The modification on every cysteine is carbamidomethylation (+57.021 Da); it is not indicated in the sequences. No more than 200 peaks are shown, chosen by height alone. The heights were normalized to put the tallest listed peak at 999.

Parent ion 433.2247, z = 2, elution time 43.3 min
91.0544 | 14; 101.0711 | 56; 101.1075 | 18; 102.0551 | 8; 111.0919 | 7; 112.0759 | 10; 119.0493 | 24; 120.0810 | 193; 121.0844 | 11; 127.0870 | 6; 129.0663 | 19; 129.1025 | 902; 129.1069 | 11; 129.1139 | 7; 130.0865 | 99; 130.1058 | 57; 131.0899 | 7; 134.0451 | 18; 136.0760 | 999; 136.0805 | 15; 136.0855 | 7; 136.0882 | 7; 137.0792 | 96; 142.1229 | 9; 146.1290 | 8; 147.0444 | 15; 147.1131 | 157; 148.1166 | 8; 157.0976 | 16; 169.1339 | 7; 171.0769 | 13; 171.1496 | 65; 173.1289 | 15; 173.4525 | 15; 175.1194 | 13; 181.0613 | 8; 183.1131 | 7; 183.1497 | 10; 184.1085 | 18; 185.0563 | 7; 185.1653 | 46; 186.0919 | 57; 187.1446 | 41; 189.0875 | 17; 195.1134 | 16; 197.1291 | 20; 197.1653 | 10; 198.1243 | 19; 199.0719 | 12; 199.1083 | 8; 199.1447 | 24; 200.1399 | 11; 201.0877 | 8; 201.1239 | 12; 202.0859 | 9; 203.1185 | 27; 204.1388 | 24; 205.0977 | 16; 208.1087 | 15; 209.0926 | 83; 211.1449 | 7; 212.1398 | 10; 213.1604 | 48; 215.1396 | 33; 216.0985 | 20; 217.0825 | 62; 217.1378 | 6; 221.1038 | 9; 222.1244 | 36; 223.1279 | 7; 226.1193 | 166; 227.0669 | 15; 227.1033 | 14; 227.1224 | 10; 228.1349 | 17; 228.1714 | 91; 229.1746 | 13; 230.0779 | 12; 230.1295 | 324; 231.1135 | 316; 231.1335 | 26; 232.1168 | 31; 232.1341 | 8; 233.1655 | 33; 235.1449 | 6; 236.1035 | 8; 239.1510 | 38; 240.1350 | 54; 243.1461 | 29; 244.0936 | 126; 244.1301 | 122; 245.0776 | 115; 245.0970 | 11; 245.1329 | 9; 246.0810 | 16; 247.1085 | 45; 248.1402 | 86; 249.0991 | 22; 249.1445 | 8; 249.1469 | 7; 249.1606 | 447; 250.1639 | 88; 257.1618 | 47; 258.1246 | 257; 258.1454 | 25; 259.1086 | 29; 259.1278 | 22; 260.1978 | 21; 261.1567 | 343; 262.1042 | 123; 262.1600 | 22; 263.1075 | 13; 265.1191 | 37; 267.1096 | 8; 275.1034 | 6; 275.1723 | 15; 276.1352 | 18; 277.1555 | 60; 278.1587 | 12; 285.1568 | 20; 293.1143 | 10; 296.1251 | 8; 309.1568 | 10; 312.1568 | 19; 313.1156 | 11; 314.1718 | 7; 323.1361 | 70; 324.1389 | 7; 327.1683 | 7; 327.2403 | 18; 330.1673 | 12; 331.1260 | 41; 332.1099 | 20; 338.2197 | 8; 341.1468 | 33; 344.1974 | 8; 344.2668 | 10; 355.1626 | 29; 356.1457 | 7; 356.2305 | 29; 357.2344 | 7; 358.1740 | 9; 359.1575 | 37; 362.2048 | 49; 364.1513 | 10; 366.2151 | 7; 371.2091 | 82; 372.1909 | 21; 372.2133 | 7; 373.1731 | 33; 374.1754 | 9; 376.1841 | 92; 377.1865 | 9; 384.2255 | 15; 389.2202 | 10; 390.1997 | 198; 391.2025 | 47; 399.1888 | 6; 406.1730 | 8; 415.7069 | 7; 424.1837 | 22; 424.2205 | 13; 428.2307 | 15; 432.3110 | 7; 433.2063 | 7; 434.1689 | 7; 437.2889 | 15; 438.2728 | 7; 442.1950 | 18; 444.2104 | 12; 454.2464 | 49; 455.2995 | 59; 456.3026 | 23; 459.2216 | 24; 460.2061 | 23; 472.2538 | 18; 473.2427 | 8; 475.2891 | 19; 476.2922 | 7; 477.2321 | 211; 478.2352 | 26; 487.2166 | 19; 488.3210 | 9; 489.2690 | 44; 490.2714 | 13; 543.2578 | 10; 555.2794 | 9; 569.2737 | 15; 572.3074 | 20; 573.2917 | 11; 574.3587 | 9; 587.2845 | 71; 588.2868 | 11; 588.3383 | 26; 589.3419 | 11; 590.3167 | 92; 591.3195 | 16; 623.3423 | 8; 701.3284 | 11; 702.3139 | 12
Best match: QFLTDNK
Est. probability: 99%
Mods: none
Formula: C38H60N10O13
Precursor error: +0.8 ppm
Bonds covered: 5 of 6
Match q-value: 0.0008
Source protein: Polysaccharide chain length determinant N-terminal domain-containing protein (HMPREF0397_1961, D5RFH6)
Location: 128-134
Neutral mass: 864.435 Da
Order not shown by the fragments: Q1-F2
Ion assignments: 129.1025 [y1-H2O] | 261.1567 [y2] | 258.1246 [b2-H2O] | 477.2321 [y4] | 120.0810 [imm(F)] | 147.1131 [y1] | 244.1301 [y2-NH3] | 130.0865 [y1-NH3] | 376.1841 [y3] | 590.3167 [y5] | 248.1402 [a2] | 371.2091 [b3-H2O] | 587.2845 [b5-H2O] | 101.0711 [a1] | 331.1260 [int. TDN] | 359.1575 [y3-NH3] | 243.1461 [y2-H2O] | 259.1086 [b2-NH3] | 478.2352 [y4 iso1] | 459.2216 [y4-H2O] | 460.2061 [y4-NH3] | 262.1600 [y2 iso1] | 259.1278 [b2-H2O iso1] | 372.1909 [b3-NH3] | 572.3074 [y5-H2O] | 312.1568 [int. LTD-H2O] | 276.1352 [b2] | 101.1075 [imm(K)] | 472.2538 [b4-H2O] | 591.3195 [y5 iso1] | 424.2205 [precursor-H2O++] | 702.3139 [b6-NH3] | 330.1673 [int. LTD] | 444.2104 [int. LTDN] | 573.2917 [y5-NH3] | 313.1156 [int. TDN-H2O] | 588.2868 [b5-H2O iso1] | 121.0844 [imm(F) iso1] | 701.3284 [b6-H2O] | 389.2202 [b3] | 245.1329 [y2-NH3 iso1] | 377.1865 [y3 iso1] | 358.1740 [y3-H2O] | 249.1445 [a2 iso1] | 473.2427 [b4-NH3] | 148.1166 [y1 iso1] | 372.2133 [b3-H2O iso1] | 131.0899 [y1-NH3 iso1]

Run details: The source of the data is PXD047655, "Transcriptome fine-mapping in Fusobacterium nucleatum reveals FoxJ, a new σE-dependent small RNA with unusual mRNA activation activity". Taxon: Fusobacterium nucleatum subsp. nucleatum ATCC 23726. Sample conditions: strain: ATCC 23726; material: cells; genome: NZ_CP028109.1. Peptides were produced with trypsin as the protease. Acquired on Orbitrap Fusion with HCD.